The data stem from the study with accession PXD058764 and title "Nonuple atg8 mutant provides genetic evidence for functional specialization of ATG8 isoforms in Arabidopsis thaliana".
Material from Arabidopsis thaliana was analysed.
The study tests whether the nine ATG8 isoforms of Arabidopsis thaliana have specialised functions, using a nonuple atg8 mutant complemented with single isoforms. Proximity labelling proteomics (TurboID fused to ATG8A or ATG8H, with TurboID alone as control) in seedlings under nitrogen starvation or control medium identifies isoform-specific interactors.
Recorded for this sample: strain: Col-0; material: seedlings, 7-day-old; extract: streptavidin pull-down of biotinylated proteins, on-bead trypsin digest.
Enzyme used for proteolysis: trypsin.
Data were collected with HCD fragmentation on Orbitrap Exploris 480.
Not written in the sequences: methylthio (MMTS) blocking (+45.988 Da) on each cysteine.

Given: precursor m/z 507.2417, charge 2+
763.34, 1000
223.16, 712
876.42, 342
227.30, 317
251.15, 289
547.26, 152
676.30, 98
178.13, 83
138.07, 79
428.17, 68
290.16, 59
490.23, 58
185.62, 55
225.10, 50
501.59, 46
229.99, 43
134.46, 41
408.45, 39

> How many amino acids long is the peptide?
It contains 9 residues.

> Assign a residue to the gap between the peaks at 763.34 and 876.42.
The spacing comes out at 113.08. That corresponds to leucine or isoleucine (L/I), residue mass 113.08.

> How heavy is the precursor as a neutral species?
1012.469 Da, obtained as 2 × (m/z − 1.00728).

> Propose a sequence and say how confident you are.
HISEGSNNR
Confidence: 0.99

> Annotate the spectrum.
m/z 763.34: y_7
m/z 223.16: a_2
m/z 876.42: y_8
m/z 251.15: b_2
m/z 547.26: y_5
m/z 676.30: y_6

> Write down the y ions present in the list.
y5, y6, y7 and y8.